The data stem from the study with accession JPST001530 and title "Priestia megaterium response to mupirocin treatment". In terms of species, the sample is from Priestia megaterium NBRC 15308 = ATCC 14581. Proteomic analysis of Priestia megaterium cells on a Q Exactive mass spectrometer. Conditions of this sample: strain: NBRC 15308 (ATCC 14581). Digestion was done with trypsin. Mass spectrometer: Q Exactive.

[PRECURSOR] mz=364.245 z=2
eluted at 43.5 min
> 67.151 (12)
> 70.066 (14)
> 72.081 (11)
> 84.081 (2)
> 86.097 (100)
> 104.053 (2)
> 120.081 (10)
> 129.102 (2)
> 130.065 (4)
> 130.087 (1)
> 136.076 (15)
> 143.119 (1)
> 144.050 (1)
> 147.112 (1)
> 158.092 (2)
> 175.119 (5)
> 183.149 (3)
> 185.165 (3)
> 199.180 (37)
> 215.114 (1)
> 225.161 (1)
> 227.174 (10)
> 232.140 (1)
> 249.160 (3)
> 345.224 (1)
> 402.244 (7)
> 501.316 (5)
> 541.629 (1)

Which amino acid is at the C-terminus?
R, arginine.

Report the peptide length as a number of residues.
It contains 7 residues.

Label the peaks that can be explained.
| m/z | ion |
|---|---|
| 72.08 | immonium V |
| 86.10 | immonium L/I |
| 158.09 | y1-NH3 |
| 175.12 | y1 |
| 199.18 | a2 |
| 215.11 | y2-NH3 |
| 227.17 | b2 |
| 232.14 | y2 |
| 345.22 | y3 |
| 402.24 | y4 |
| 501.32 | y5 |

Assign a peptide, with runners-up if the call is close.
LLVGLGR
Confidence in the match: confident

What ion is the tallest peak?
That's immonium L/I at m/z 86.097, in other words the immonium ion of leucine or isoleucine.

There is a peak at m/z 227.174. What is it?
At m/z 227.174: b2, corresponding to the first 2 residues (LL), charge 1+.